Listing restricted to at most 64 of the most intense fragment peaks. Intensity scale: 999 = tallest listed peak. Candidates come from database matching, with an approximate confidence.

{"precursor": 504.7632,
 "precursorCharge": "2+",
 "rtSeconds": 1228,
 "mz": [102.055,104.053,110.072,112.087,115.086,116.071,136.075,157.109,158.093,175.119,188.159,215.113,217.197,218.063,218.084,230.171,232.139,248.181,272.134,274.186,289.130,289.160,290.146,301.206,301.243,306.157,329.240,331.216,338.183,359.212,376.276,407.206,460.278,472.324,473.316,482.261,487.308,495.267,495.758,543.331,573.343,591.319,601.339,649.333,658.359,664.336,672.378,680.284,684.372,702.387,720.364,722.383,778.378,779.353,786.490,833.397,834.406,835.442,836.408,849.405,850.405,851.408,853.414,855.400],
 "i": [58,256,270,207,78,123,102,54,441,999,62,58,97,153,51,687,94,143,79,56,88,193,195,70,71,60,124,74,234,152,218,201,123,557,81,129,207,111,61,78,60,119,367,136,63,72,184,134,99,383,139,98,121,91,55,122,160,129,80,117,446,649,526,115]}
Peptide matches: {"(+229.16)-VMMEGGR": 0.99}
Modified residues: a TMT 6/10/11-plex tag on the N-terminus; Theoretical neutral mass: 1007.5095 Da; Error: +2.3 ppm; Bonds covered: 6 of 6; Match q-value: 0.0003; Neutral mass: 1007.512 Da; Order not shown by the fragments: none
Fragment assignments: 175.119 is y1, 230.171 is tag ion, 158.093 is y1-NH3, 104.053 is immonium M, 112.087 is immonium R-NH3, 289.160 is y3, 834.406 is b6, 720.364 is b4, 680.284 is y6, 329.240 is b1, 460.278 is b2, 591.319 is b3, 232.139 is y2, 272.134 is y3-NH3, 301.243 is a1, 495.758 is precursor-H2O++, 215.113 is y2-NH3, 102.055 is immonium E, 157.109 is y1-H2O

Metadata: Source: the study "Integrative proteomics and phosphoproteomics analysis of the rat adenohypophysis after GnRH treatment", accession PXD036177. The sample was prepared from Rattus norvegicus. Sample conditions: material: adenohypophysis; multiplexed conditions: negative control and GnRH (gonadorelin) treated. The digestion used trypsin. Acquisition: HCD on Q Exactive HF.